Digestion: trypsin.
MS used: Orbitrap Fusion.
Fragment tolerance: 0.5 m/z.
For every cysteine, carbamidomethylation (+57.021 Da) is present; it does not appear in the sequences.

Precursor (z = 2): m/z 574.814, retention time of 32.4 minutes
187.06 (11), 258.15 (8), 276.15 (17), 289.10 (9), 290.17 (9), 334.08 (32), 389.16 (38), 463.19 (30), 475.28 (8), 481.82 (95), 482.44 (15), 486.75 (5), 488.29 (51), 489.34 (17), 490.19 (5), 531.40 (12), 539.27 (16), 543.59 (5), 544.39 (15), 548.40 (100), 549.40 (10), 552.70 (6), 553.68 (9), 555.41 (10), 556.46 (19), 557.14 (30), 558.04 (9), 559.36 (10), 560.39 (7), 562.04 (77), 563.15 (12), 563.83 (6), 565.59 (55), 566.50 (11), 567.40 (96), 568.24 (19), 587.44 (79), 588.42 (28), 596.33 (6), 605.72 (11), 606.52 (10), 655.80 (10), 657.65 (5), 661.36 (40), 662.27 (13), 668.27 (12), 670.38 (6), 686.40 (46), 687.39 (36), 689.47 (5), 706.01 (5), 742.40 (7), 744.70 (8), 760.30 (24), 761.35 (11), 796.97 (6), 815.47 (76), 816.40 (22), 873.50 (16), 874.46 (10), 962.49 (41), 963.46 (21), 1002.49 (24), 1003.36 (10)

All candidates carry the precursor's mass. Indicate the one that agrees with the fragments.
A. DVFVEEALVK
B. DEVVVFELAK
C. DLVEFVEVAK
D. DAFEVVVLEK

The answer is D.

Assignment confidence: 99%
Assignments: 481.82 (y8²⁺), 587.44 (y5), 815.47 (y7), 565.59 (precursor-H2O²⁺), 488.29 (y4), 686.40 (y6), 962.49 (y8), 661.36 (b6), 389.16 (y3), 334.08 (b3), 463.19 (b4), 588.42 (y5 13C), 760.30 (b7), 1002.49 (b9), 816.40 (y7 13C), 963.46 (y8 13C), 489.34 (y4 13C), 276.15 (y2), 873.50 (b8), 662.27 (b6 13C), 187.06 (b2), 761.35 (b7 13C), 1003.36 (b9 13C), 874.46 (b8 13C), 258.15 (y2-H2O), 742.40 (b7-H2O)